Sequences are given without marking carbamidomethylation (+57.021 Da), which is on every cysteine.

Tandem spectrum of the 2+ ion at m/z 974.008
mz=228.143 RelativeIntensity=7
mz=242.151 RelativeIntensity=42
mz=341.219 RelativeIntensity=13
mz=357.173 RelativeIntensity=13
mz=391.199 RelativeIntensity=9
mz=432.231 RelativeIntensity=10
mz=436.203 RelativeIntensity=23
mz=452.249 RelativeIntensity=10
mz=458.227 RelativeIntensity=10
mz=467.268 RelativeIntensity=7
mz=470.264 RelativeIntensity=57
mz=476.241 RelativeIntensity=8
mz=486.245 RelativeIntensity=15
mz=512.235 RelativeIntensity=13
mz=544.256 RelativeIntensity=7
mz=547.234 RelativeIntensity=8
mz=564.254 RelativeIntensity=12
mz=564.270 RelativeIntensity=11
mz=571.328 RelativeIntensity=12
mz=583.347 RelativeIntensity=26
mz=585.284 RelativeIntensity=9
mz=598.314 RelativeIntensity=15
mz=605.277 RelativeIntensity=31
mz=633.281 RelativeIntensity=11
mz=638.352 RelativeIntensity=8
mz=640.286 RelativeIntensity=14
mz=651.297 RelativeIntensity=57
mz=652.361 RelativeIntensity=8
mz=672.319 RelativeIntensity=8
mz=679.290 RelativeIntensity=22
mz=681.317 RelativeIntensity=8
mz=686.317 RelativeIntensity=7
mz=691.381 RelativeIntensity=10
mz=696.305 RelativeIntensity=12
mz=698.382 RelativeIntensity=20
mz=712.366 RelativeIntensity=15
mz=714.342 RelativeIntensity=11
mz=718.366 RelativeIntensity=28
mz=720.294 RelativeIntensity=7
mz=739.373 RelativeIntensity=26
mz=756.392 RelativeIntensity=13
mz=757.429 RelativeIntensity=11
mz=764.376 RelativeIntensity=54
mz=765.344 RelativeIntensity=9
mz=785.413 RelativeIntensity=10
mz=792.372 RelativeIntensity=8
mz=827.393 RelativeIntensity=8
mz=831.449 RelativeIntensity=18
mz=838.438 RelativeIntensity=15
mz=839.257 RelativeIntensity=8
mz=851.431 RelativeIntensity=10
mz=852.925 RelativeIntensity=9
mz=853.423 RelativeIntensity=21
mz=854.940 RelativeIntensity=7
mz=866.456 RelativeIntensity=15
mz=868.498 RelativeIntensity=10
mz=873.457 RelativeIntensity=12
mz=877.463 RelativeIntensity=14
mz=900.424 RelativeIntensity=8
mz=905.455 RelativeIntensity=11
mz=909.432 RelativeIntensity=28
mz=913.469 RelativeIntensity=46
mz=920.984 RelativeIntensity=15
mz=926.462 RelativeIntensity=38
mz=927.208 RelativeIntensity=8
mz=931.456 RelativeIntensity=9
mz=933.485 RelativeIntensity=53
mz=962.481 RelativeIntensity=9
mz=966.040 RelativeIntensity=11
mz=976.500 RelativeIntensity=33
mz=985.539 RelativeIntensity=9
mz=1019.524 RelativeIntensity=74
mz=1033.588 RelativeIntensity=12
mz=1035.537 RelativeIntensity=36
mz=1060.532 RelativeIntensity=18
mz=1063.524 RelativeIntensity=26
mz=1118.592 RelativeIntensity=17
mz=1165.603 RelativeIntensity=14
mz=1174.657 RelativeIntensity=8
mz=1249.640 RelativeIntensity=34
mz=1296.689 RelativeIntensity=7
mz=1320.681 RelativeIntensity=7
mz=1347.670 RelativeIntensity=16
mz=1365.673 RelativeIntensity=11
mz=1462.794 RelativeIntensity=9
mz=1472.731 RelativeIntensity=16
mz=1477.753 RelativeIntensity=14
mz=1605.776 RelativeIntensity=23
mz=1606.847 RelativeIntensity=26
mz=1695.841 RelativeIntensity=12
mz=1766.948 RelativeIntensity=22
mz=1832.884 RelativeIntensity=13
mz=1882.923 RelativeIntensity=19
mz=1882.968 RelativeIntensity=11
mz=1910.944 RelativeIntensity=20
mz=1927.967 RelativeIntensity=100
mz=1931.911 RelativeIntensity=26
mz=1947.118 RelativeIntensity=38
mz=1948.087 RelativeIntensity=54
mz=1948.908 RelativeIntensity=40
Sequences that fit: {"LQVELDSVT[Formyl]GLLSQSDSK": "speculative", "LQVELDS[Formyl]VTGLLSQSDSK": "speculative"}
The peaks do not settle the modification site.
Neutral mass: 1946.001 Da
Identified fragments (top candidate): {"242.151": "b_2", "341.219": "b_3", "436.203": "y_4", "452.249": "b_4-H2O", "470.264": "b_4", "547.234": "y_5-NH3", "564.270": "y_5", "583.347": "b_5", "633.281": "y_6-H2O", "651.297": "y_6", "698.382": "b_6", "739.373": "y_14^2", "764.376": "y_7", "785.413": "b_7", "853.423": "y_16^2", "866.456": "b_8-H2O", "877.463": "y_8", "1063.524": "y_10", "1165.603": "b_11-H2O", "1249.640": "y_12", "1296.689": "b_12", "1477.753": "y_14", "1695.841": "b_16-H2O"}

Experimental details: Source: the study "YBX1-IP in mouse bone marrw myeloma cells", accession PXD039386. The sample is from Mus musculus. Conditions of this sample: material: bone marrow myeloma cells; treatment: immunoprecipitation with anti-YBX1 antibody; extract: YBX1 immunoprecipitate, in-gel trypsin digest. enzyme=trypsin. Fragmentation: CID; instrument: Q Exactive HF.